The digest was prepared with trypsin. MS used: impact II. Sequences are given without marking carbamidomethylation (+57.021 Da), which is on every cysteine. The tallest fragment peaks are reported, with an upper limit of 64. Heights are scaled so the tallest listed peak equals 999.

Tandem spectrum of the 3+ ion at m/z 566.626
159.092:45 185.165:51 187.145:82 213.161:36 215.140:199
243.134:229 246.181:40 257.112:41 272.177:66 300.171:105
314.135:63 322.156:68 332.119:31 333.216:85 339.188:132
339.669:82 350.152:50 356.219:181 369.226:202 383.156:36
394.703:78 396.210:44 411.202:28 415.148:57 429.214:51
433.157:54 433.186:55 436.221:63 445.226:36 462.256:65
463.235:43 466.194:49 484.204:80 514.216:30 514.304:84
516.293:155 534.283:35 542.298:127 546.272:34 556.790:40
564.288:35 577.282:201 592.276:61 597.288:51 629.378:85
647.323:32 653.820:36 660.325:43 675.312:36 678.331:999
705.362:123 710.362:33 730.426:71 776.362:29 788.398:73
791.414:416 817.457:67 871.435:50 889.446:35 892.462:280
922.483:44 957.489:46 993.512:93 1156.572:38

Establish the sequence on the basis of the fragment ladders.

From precursor m/z 566.626 and charge 3+, the neutral mass comes to 1696.856 Da.

y ions, from the C-terminus, starting at water plus a proton (19.018):
y2 246.181: +227.163 = a gap (could be K + V, in either order)
y3 333.216: +87.035 = S
y4 462.256: +129.040 = E
y5 577.282: +115.026 = D
y6 678.331: +101.049 = T
y7 791.414: +113.083 = L/I
y8 892.462: +101.048 = T
y9 993.512: +101.050 = T
y10 1156.572: +163.060 = Y
MH+ - last y ion: 541.29 = a stretch of undetermined residues

b series from the N-terminal end, starting value H+ (1.007):
b2 243.134: +242.127 = a gap (could be E + L/I, or K + N, in either order)
b3 356.219: +113.085 = L/I
b4 542.298: +186.079 = W
b5 705.362: +163.064 = Y

So far the sequence reads <gap 242.127>LWYTTLTDES<gap 227.163>, with masses in place of the unread parts. Any L could be I.

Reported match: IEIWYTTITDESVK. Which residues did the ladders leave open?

242.127 = IE (calculated 242.127)
227.163 = VK (calculated 227.163)
Calculated mass 1696.856 Da; observed 1696.856 Da.

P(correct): 99%
Fragment matches: {"159.092": "W immonium", "215.140": "a2", "243.134": "b2", "246.181": "y2", "272.177": "int IW-CO", "300.171": "int IW", "322.156": "int WY-CO", "333.216": "y3", "339.669": "y6 2+", "350.152": "int WY", "356.219": "b3", "396.210": "y7 2+", "411.202": "int EIW-H2O", "429.214": "int EIW", "433.157": "int TDES", "445.226": "y4-NH3", "462.256": "y4", "463.235": "int IWY", "514.304": "a4", "542.298": "b4", "577.282": "y5", "592.276": "int EIWY", "660.325": "y6-H2O", "678.331": "y6", "705.362": "b5", "788.398": "b6-H2O", "791.414": "y7", "889.446": "b7-H2O", "892.462": "y8", "993.512": "y9", "1156.572": "y10"}